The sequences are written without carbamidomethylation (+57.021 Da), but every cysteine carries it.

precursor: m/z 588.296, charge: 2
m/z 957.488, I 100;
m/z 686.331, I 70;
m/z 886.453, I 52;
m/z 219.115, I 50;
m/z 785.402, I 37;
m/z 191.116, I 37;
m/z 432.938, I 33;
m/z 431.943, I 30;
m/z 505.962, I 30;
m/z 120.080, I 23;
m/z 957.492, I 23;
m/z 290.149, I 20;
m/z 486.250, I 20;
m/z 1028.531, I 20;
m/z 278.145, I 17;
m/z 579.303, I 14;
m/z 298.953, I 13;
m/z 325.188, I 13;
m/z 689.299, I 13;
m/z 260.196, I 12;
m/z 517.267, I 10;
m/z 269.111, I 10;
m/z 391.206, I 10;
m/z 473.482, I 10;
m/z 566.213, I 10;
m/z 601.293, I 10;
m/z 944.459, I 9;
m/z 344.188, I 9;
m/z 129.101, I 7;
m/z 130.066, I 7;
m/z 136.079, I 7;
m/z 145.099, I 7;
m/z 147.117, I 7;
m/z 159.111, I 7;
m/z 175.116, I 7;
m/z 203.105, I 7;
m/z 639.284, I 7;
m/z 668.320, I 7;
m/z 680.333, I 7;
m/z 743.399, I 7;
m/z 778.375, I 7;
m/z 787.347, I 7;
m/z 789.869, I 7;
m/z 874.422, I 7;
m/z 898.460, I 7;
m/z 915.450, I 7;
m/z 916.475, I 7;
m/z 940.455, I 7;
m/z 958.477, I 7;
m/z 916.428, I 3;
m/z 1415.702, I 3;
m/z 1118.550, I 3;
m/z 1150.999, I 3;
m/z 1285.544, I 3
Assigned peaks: y4 486.250; y6 686.331; y7 785.402; y8 886.453; y9 957.488; y10 1028.531; b2 219.115; b3 290.149; b4 391.206; b9 898.460; y6-18 668.320; y9-17 940.455; b6-18 601.293; a2 191.116; precursor-18(2+) 579.303; Imm-F 120.080
Call: FAATVEAAHMK
Estimated confidence: near certain
Mods: none
Calculated mass: 1174.5805 Da
Explained intensity: 56%
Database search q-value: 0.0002
Neutral mass: 1174.577 Da
Residues the ladder does not order: E6-A7, A8-H9, M10-K11

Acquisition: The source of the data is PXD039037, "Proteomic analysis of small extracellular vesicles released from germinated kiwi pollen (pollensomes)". Sample species: Actinidia chinensis. Recorded for this sample: material: extracellular vesicles from pollen; treatment: germinated pollen; medium: germination medium (10% sucrose, boric acid, calcium nitrate). The peptides result from digestion with trypsin. Note that the instrument was TripleTOF 6600.